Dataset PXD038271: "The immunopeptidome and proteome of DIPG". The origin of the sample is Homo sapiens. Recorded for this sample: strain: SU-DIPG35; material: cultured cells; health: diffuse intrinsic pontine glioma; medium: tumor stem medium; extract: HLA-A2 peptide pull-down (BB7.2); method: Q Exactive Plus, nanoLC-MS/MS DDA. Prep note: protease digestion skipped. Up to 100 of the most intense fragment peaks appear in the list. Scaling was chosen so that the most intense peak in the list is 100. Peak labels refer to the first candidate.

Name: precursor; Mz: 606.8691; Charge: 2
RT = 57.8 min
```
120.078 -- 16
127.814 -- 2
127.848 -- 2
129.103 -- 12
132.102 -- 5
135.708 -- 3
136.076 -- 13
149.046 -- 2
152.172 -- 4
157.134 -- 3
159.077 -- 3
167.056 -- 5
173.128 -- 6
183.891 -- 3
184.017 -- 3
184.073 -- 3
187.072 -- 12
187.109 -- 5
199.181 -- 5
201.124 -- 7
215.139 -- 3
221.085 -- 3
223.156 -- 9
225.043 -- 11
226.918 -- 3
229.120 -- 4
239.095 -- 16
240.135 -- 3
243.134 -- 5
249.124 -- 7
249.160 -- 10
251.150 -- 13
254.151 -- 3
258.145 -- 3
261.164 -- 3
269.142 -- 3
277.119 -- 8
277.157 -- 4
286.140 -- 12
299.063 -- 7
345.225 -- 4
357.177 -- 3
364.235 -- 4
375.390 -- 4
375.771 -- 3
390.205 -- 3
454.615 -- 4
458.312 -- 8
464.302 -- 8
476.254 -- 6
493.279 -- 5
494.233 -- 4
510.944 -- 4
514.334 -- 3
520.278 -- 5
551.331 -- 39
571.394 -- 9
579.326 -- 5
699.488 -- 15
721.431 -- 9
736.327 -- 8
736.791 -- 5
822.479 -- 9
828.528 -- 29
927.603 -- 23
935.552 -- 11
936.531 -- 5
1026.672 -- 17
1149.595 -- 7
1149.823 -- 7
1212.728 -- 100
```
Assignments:
  132.10 y1
  345.23 y3
  458.31 y4
  571.39 y5
  699.49 y6
  828.53 y7
  927.60 y8
  464.30 y8^2+
  1026.67 y9
  187.07 b2
  286.14 b3
  159.08 a2
  258.15 a3
  1212.73 precursor
Likeliest peptide: GEVVEKLIRGL
Posterior probability: 0.99
Formula: C54H97N15O16
Matched intensity: 40%
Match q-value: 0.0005
Taxon: Homo sapiens
Order not shown by the fragments: G1-E2, R9-G10